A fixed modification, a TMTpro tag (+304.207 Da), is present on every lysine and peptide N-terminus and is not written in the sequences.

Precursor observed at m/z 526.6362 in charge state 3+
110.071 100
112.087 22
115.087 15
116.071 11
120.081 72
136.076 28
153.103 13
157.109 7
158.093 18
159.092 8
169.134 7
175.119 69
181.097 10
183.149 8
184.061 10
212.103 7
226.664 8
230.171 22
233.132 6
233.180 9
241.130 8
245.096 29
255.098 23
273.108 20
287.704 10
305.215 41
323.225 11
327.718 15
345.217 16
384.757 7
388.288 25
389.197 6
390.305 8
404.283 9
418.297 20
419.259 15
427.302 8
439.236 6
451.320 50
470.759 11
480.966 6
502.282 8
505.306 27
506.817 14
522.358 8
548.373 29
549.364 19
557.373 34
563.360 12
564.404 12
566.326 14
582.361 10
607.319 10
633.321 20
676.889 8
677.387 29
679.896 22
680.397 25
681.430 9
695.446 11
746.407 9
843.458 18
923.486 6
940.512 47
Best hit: LRPPIMIM[Oxidation]MR
Confidence in the match: 55%
Other contenders: LRPPIMIMM[Oxidation]R (45%)
The peaks do not settle the modification site.
Taxon: Homo sapiens
Observed mass: 1576.887 Da
Annotated peaks under the best match: {"y1": 175.119, "b1": 418.297, "b2²⁺": 287.704, "b4²⁺": 384.757, "b6²⁺": 506.817, "b7²⁺": 563.360, "y1-H2O": 157.109, "y1-NH3": 158.093, "y3-CH4SO": 389.197, "y4-CH4SO": 502.282, "y5-CH4SO": 633.321, "y6-CH4SO": 746.407, "y7-CH4SO": 843.458, "y8-CH4SO": 940.512, "b2-NH3": 557.373, "b3-NH3²⁺": 327.718, "a1": 390.305, "parent-CH4SO³⁺": 505.306, "R-NH3 immonium": 112.087, "tag ion": 305.215}

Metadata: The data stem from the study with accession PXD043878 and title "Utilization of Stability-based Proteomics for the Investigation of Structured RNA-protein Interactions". Organism(s): Homo sapiens. Protein cleavage by trypsin. Fragmentation by HCD; spectra measured on Orbitrap Exploris 480.